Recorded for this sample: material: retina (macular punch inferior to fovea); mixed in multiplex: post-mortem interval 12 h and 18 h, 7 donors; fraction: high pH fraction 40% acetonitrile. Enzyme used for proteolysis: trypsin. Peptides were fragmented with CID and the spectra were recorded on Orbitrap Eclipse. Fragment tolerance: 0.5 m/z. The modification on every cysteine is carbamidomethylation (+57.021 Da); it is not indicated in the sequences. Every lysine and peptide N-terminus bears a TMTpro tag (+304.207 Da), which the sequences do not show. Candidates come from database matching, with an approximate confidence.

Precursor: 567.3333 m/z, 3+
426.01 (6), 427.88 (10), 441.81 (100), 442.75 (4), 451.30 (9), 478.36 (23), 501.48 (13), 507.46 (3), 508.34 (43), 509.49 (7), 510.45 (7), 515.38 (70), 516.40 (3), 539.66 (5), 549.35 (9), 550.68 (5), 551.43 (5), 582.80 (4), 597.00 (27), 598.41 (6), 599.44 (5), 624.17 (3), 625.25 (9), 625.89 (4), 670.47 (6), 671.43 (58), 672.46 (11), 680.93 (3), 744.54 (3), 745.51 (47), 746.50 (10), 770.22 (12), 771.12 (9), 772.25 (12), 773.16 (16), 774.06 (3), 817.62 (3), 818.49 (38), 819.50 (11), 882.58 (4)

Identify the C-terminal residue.
Lysine, written K.

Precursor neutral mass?
1698.978 Da [(m/z − 1.00728) × 3].

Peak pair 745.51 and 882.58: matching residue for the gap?
That is a gap of 137.07, so it matches histidine (H) (residue mass 137.06).

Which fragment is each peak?
441.81 → b5(2+)
515.38 → b6(2+)
671.43 → y3
745.51 → b4
508.34 → y2
818.49 → y4
597.00 → b7(2+)
478.36 → y5(2+)
819.50 → y4 13C
672.46 → y3 13C
746.50 → b4 13C
549.35 → b2
625.25 → b8(2+)
451.30 → y1
509.49 → y2 13C
882.58 → b5

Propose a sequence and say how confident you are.
MLPVHFYGK - near certain

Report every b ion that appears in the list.
b2, b4, b5, b6, b7 and b8.

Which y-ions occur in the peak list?
y1, y2, y3, y4 and y5.

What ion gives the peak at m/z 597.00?
The signal at m/z 597.00 corresponds to b7(2+), namely the first 7 residues (MLPVHFY), charge 2+.